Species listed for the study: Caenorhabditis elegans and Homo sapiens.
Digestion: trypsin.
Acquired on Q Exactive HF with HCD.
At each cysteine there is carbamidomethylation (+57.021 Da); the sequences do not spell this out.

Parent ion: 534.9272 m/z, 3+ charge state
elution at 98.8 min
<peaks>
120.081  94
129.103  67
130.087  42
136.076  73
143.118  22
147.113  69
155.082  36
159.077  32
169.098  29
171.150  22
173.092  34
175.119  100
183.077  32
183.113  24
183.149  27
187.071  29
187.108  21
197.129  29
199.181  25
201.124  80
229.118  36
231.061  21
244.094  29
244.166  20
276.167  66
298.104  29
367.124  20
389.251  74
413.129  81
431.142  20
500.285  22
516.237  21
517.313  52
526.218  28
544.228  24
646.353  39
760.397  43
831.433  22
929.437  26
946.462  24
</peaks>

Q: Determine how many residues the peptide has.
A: Its length is 14 residues.

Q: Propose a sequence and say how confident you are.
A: EADDLLDANEQLTR
Assignment confidence: 99%
Other candidates: nothing close

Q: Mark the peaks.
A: int(AD-CO) at 159.08 | a2+ at 173.09 | y1+ at 175.12 | b2-H2O+ at 183.08 | int(AD) at 187.07 | int(DL-CO) at 201.12 | int(DL) at 229.12 | int(DD) at 231.06 | int(NE) at 244.09 | y2+ at 276.17 | b3-H2O+ at 298.10 | y3+ at 389.25 | b4-H2O+ at 413.13 | b4+ at 431.14 | y4-NH3+ at 500.29 | y4+ at 517.31 | b5-H2O+ at 526.22 | b5+ at 544.23 | y5+ at 646.35 | y6+ at 760.40 | y7+ at 831.43 | y8-NH3+ at 929.44 | y8+ at 946.46

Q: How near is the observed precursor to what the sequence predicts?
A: Referenced to the computed m/z of 534.9250, the error is +4.0 ppm.